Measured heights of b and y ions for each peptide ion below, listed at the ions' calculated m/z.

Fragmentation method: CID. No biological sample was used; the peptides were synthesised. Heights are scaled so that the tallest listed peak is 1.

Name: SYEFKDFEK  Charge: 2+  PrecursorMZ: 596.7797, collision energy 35
251.1026(0.337) b2+;
276.1554(0.072) y2+;
328.1579(0.002) b5++;
333.6765(0.008) y5++;
380.1452(0.216) b3+;
407.2107(0.048) y6++;
423.2238(0.513) y3+;
459.2056(0.003) b7++;
471.7320(0.242) y7++;
523.7269(0.006) b8++;
527.2136(0.076) b4+;
538.2507(0.377) y4+;
553.2637(0.201) y8++;
655.3086(0.044) b5+;
666.3457(0.349) y5+;
770.3356(0.518) b6+;
813.4141(1.000) y6+;
917.4039(0.073) b7+;
942.4567(0.891) y7+;
1046.4465(0.247) b8+;
1105.5200(0.008) y8+

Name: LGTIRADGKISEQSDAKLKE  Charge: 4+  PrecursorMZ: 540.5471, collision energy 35
171.1128(0.018) b2+;
173.1163(0.004) y4+++;
195.1234(0.004) y3++;
196.7954(0.008) y5+++;
235.1377(0.006) y6+++;
259.1708(0.015) y4++;
264.1483(0.004) y7+++;
271.1765(0.003) b5++;
272.1605(0.010) b3+;
276.1554(0.029) y2+;
294.6894(0.226) y5++;
306.6950(0.003) b6++;
306.8345(0.002) y8+++;
342.5416(0.004) b10+++;
349.8488(0.001) y9+++;
352.2029(0.016) y6++;
364.2085(0.004) b7++;
371.5523(0.011) b11+++;
378.8594(0.009) y10+++;
385.2445(0.007) b4+;
389.2395(0.047) y3+;
395.7189(0.023) y7++;
414.5665(0.017) b12+++;
416.5541(0.023) y11+++;
456.7667(0.036) b9++;
457.2527(0.026) b13+++;
459.7482(0.044) y8++;
478.2596(1.000) y13+++;
486.2633(0.023) b14+++;
513.3087(0.062) b10++;
516.6019(0.055) y14+++;
517.3344(0.060) y4+;
524.2695(0.201) y9++;
524.6057(0.201) b15+++;
541.3456(0.001) b5+;
548.2847(0.008) b16+++;
567.7855(0.146) y10++;
588.3715(0.064) y5+;
612.3828(0.038) b6+;
624.3275(0.119) y11++;
628.6777(0.034) b18+++;
630.0093(0.093) y17+++;
663.6919(0.368) y18+++;
671.3760(0.341) b19+++;
685.3754(0.054) b13++;
688.3750(0.031) y12++;
703.3985(0.067) y6+;
716.8857(0.075) y13++;
727.4097(0.346) b7+;
774.3992(0.014) y14++;
784.4312(0.010) b8+;
786.4048(0.225) b15++;
790.4305(0.051) y7+;
809.9178(0.009) y15++;
821.9234(0.016) b16++;
885.9709(0.023) b17++;
912.5261(0.020) b9+;
918.4891(0.010) y8+;
942.5129(0.023) b18++;
944.5104(0.004) y17++;
1023.5449(0.001) y19++;
1025.6102(0.006) b10+;
1047.5317(0.004) y9+;
1112.6422(0.001) b11+;
1134.5637(0.002) y10+;
1241.6848(0.001) b12+

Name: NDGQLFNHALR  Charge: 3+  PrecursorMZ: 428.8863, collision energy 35
175.1190(0.007) y1+;
180.1237(0.001) y3++;
230.0771(0.212) b2+;
248.6532(0.016) y4++;
287.0986(0.014) b3+;
288.2030(0.014) y2+;
305.6746(0.092) y5++;
359.2401(0.016) y3+;
379.2088(0.275) y6++;
415.1572(0.031) b4+;
435.7509(0.210) y7++;
463.7094(0.003) b8++;
496.2990(0.019) y4+;
499.7802(0.104) y8++;
528.2413(1.000) b5+;
528.2909(1.000) y9++;
585.8044(0.354) y10++;
610.3420(0.024) y5+;
675.3097(0.003) b6+;
757.4104(0.010) y6+;
789.3526(0.001) b7+;
870.4944(0.003) y7+;
997.4486(0.001) b9+;
998.5530(0.001) y8+;
1055.5745(0.001) y9+

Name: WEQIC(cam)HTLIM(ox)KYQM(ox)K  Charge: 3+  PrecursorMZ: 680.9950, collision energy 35
293.1387(0.044) y4++;
294.1482(0.024) y2+;
316.1292(0.189) b2+;
357.1862(0.048) y5++;
422.2068(0.065) y3+;
427.6843(0.063) b6++;
444.1878(0.087) b3+;
478.2082(0.073) b7++;
487.2459(0.134) y7++;
534.7502(0.261) b8++;
557.2719(0.109) b4+;
585.2701(0.214) y4+;
591.2922(0.074) b9++;
594.3118(0.047) y9++;
662.8412(0.594) y10++;
664.8099(0.049) b10++;
713.3651(0.064) y5+;
717.3025(0.038) b5+;
728.8574(0.084) b11++;
742.8566(0.294) y11++;
799.3986(0.372) y12++;
810.3891(0.042) b12++;
854.3614(0.265) b6+;
860.4005(0.150) y6+;
863.4279(1.000) y13++;
874.4184(0.140) b13++;
927.9492(0.296) y14++;
947.9361(0.109) b14++;
955.4091(0.008) b7+;
973.4846(0.125) y7+;
1068.4932(0.044) b8+;
1086.5686(0.040) y8+;
1181.5771(0.049) b9+;
1187.6163(0.033) y9+;
1324.6752(0.015) y10+;
1328.6125(0.020) b10+

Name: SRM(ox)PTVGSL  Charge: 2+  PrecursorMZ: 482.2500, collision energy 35
132.1019(0.001) y1+;
219.1339(0.167) y2+;
244.1404(0.074) b2+;
276.1554(0.274) y3+;
295.1418(0.003) b5++;
344.6760(0.012) b6++;
373.1867(0.022) b7++;
375.2238(0.159) y4+;
391.1758(0.186) b3+;
416.7027(0.856) b8++;
438.7340(0.005) y8++;
488.2286(0.006) b4+;
573.3243(0.166) y6+;
589.2762(0.296) b5+;
688.3447(1.000) b6+;
720.3597(0.088) y7+;
745.3661(0.296) b7+;
832.3982(0.294) b8+;
876.4608(0.001) y8+

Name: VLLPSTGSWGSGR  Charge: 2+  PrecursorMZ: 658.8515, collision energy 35
213.1598(0.123) b2+;
232.1404(0.005) y2+;
319.1725(0.009) y3+;
326.2438(0.142) b3+;
376.1939(0.036) y4+;
404.1908(0.002) y8++;
423.2966(0.004) b4+;
496.2332(1.000) y10++;
510.3286(0.007) b5+;
552.7753(0.659) y11++;
562.2732(0.022) y5+;
609.3173(0.017) y12++;
611.3763(0.031) b6+;
649.3052(0.090) y6+;
668.3978(0.004) b7+;
706.3267(0.064) y7+;
755.4298(0.013) b8+;
807.3744(0.029) y8+;
894.4064(0.030) y9+;
941.5091(0.019) b9+;
991.4592(0.970) y10+;
998.5306(0.011) b10+;
1085.5626(0.007) b11+;
1104.5432(0.087) y11+;
1142.5841(0.004) b12+;
1217.6273(0.001) y12+

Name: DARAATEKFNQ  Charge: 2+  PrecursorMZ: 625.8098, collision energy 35
187.0713(0.001) b2+;
243.1270(0.005) b5++;
261.1194(0.032) y2+;
333.1663(0.001) y5++;
343.1725(0.059) b3+;
358.1721(0.001) b7++;
383.6901(0.003) y6++;
408.1878(0.051) y3+;
414.2096(0.037) b4+;
419.2087(0.003) y7++;
422.2196(0.012) b8++;
454.7273(0.005) y8++;
485.2467(0.186) b5+;
495.7538(0.141) b9++;
532.7778(0.034) y9++;
536.2827(0.099) y4+;
552.7753(0.219) b10++;
568.2964(1.000) y10++;
586.2944(0.178) b6+;
665.3253(0.023) y5+;
715.3369(0.426) b7+;
766.3730(0.032) y6+;
837.4101(0.013) y7+;
843.4319(0.316) b8+;
908.4472(0.035) y8+;
990.5003(0.155) b9+;
1064.5483(0.002) y9+;
1104.5432(0.044) b10+;
1135.5854(0.001) y10+

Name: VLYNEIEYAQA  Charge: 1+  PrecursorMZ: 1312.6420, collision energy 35
490.2660(0.018) b4+;
581.2566(0.028) y5+;
619.3086(0.021) b5+;
694.3406(0.007) y6+;
732.3926(0.105) b6+;
861.4352(0.172) b7+;
937.4261(0.045) y8+;
1024.4985(0.389) b8+;
1095.5356(1.000) b9+;
1100.4895(0.040) y9+;
1223.5942(0.776) b10+

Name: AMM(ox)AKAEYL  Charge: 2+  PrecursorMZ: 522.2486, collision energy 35
203.0849(0.117) b2+;
275.1298(0.038) b5++;
295.1652(0.682) y2+;
312.1736(0.015) y5++;
350.1203(0.234) b3+;
375.1697(0.025) b7++;
421.1574(0.584) b4+;
421.2098(0.584) y7++;
424.2078(0.087) y3+;
456.7013(1.000) b8++;
486.7301(0.279) y8++;
495.2449(0.144) y4+;
549.2524(0.126) b5+;
620.2895(0.069) b6+;
623.3399(0.161) y5+;
694.3770(0.574) y6+;
749.3320(0.856) b7+;
841.4124(0.544) y7+;
912.3954(0.901) b8+;
972.4529(0.003) y8+

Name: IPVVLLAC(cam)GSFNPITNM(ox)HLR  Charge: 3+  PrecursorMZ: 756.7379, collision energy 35
211.1441(0.001) b2+;
213.1346(0.002) y3++;
288.2030(0.044) y2+;
310.2125(0.048) b3+;
343.6738(0.009) y5++;
394.1976(0.020) y6++;
409.2809(0.199) b4+;
425.2619(0.060) y3+;
499.2660(0.216) y8++;
522.3650(0.305) b5+;
556.2875(0.191) y9++;
572.2973(0.037) y4+;
629.8217(0.086) y10++;
635.4490(0.286) b6+;
673.3377(0.095) y11++;
686.3403(0.144) y5+;
701.8484(0.326) y12++;
706.4861(0.182) b7+;
781.8638(0.512) y13++;
787.3879(0.202) y6+;
817.3823(0.940) y14++;
866.5168(0.093) b8+;
873.9244(1.000) y15++;
900.4720(0.047) y7+;
923.5383(0.097) b9+;
930.4664(0.864) y16++;
980.0006(0.810) y17++;
991.0053(0.052) b18++;
997.5248(0.359) y8+;
1010.5703(0.211) b10+;
1029.5348(0.656) y18++;
1047.5474(0.076) b19++;
1078.0612(0.261) y19++;
1111.5677(0.079) y9+;
1157.6387(0.059) b11+;
1258.6361(0.022) y10+;
1271.6816(0.095) b12+;
1345.6681(0.010) y11+;
1368.7344(0.005) b13+;
1402.6896(0.004) y12+;
1481.8185(0.002) b14+;
1562.7202(0.004) y13+;
1633.7573(0.002) y14+;
1981.0034(0.002) b18+

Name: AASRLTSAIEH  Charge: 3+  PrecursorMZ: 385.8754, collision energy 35
143.0633(0.095) y2++;
143.0815(0.095) b2+;
156.0768(0.064) y1+;
230.1135(0.007) b3+;
285.1194(0.038) y2+;
329.1638(0.032) y6++;
344.1928(0.038) b7++;
379.7114(0.001) b8++;
386.2146(0.007) b4+;
398.2034(0.209) y3+;
436.2534(0.011) b9++;
463.7563(0.026) y8++;
469.2405(0.171) y4+;
500.7747(0.007) b10++;
507.2724(1.000) y9++;
542.7909(0.463) y10++;
556.2725(0.340) y5+;
600.3464(0.068) b6+;
657.3203(0.021) y6+;
687.3784(0.021) b7+;
758.4155(0.014) b8+;
770.4043(0.003) y7+;
871.4996(0.001) b9+

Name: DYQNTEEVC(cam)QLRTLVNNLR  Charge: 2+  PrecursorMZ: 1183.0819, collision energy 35
402.2459(0.027) y3+;
407.1561(0.031) b3+;
516.2889(0.148) y4+;
521.1990(0.051) b4+;
615.3573(0.270) y5+;
622.2467(0.039) b5+;
693.8854(0.065) y11++;
728.4413(0.245) y6+;
743.4196(0.770) y12++;
751.2893(0.040) b6+;
768.8410(0.082) b12++;
807.9409(1.000) y13++;
829.4890(0.453) y7+;
880.3319(0.071) b7+;
925.4411(0.089) b15++;
979.4003(0.146) b8+;
982.4625(0.040) b16++;
985.5901(0.067) y8+;
1039.4840(0.041) b17++;
1044.0367(0.069) y17++;
1098.6742(0.154) y9+;
1139.4310(0.265) b9+;
1226.7328(0.022) y10+;
1267.4895(0.016) b10+;
1380.5736(0.078) b11+;
1386.7634(0.026) y11+;
1485.8318(0.056) y12+;
1536.6747(0.137) b12+;
1614.8744(0.039) y13+;
1637.7224(0.104) b13+;
1750.8065(0.092) b14+;
1849.8749(0.124) b15+;
1963.9178(0.039) b16+

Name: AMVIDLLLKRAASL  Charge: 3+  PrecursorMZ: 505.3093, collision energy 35
203.0849(0.096) b2+;
219.1339(0.001) y2+;
259.1583(0.001) y5++;
290.1711(0.001) y3+;
302.1533(0.029) b3+;
323.2057(0.001) y6++;
361.2082(0.001) y4+;
379.7478(0.004) y7++;
415.2374(0.006) b4+;
436.2898(0.003) y8++;
492.8318(0.015) y9++;
499.3094(0.001) b9++;
517.3093(0.001) y5+;
530.2643(0.002) b5+;
550.3453(0.067) y10++;
577.3599(0.001) b10++;
606.8873(0.263) y11++;
612.8785(0.002) b11++;
643.3484(0.001) b6+;
645.4042(0.001) y6+;
648.3970(0.005) b12++;
656.4216(1.000) y12++;
691.9130(0.007) b13++;
721.9418(0.057) y13++;
756.4324(0.002) b7+;
758.4883(0.001) y7+;
869.5165(0.001) b8+;
871.5724(0.001) y8+;
1099.6833(0.001) y10+

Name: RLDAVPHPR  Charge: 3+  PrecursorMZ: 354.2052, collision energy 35
175.1190(0.044) y1+;
193.1133(0.002) b3++;
205.1190(0.064) y3++;
228.6319(0.005) b4++;
253.6453(1.000) y4++;
270.1924(0.009) b2+;
272.1717(0.373) y2+;
278.1661(0.013) b5++;
303.1795(0.020) y5++;
326.6925(0.021) b6++;
338.6981(0.085) y6++;
385.2194(0.169) b3+;
395.2219(0.086) b7++;
396.2116(0.009) y7++;
409.2306(0.140) y3+;
443.7483(0.011) b8++;
456.2565(0.627) b4+;
506.2834(0.722) y4+;
555.3250(0.461) b5+;
605.3518(0.002) y5+;
652.3777(0.011) b6+;
676.3889(0.001) y6+;
789.4366(0.001) b7+;
791.4158(0.001) y7+